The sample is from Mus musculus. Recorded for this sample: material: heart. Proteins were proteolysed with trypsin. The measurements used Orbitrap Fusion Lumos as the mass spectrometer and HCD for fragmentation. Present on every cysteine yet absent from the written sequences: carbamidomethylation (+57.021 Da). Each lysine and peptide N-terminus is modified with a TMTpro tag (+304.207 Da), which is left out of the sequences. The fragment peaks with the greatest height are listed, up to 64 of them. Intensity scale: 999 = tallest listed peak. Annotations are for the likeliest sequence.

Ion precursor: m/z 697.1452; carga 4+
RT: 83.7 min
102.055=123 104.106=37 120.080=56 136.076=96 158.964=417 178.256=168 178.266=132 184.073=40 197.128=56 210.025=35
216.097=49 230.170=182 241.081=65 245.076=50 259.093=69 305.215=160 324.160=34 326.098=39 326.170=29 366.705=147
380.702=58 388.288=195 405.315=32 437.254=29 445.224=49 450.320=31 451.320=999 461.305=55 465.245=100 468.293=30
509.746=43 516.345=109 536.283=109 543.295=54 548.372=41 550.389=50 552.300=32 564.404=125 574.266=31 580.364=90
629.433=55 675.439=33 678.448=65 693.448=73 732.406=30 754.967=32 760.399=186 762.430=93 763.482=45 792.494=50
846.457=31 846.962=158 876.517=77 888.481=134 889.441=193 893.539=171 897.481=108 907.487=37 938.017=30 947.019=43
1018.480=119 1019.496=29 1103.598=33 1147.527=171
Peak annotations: [(102.055, "imm. E"), (216.097, "int(TN)"), (241.081, "int(EE-H2O)"), (259.093, "int(EE)"), (305.215, "whole tag"), (437.254, "a1"), (451.320, "y1"), (465.245, "b1"), (536.283, "b2"), (564.404, "y2"), (675.439, "int(ELK)"), (678.448, "y3"), (732.406, "a4"), (754.967, "y8-NH3++"), (760.399, "b4"), (763.482, "y8++"), (792.494, "y4"), (846.962, "b9++"), (876.517, "y5-NH3"), (888.481, "b10-H2O++"), (889.441, "b5"), (893.539, "y5"), (897.481, "b10++"), (938.017, "b11-H2O++"), (947.019, "b11++"), (1018.480, "b6"), (1147.527, "b7")]
Match: CAE[Dehydrated]LEEELKTVTNNLK
Posterior probability: 90%
Close rivals: nothing close
Modifications: dehydration on E3; Intensity explained: 56%; Cleavages seen: 14 of 15; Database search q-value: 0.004; Protein match: Tropomyosin alpha-1 chain (Tpm1, P58771); Location: 190-205; Organism: Mus musculus